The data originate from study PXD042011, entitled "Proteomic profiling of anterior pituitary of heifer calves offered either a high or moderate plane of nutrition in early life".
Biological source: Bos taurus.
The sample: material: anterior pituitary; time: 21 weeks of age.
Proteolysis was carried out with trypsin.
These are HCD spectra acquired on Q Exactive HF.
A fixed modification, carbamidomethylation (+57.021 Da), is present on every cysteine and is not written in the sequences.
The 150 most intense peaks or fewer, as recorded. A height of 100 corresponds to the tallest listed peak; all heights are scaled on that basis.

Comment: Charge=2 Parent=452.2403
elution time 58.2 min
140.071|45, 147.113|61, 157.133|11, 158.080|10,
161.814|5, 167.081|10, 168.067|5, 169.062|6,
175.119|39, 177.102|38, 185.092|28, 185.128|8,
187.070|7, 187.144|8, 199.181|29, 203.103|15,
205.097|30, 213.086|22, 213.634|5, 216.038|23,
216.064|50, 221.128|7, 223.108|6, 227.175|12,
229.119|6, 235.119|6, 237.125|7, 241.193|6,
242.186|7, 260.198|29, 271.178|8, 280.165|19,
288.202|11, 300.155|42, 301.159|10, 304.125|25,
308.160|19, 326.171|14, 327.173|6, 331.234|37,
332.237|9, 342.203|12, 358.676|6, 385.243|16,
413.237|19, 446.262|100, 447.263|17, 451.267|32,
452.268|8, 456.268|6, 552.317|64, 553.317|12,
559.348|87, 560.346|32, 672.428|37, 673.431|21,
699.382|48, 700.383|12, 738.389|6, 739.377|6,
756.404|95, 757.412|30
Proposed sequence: FGFTYLR - 0.98
Error: +1.1 ppm
Bond coverage: 5 of 6
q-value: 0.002
From protein: Phospholipid-transporting ATPase (ATP11A, A0A3Q1M9T8)
Position in protein: 522-528
Organism: Bos taurus
Observed mass: 902.466 Da
Order not fixed by the main ion series: T4-Y5
Labelled peaks: y1 at 175.119 | a2 at 177.102 | b2 at 205.097 | y2-NH3 at 271.178 | y2 at 288.202 | y4 at 552.317 | y4 iso1 at 553.317 | y5 at 699.382 | y5 iso1 at 700.383 | y6-H2O at 738.389 | y6-NH3 at 739.377 | y6 at 756.404 | y6 iso1 at 757.412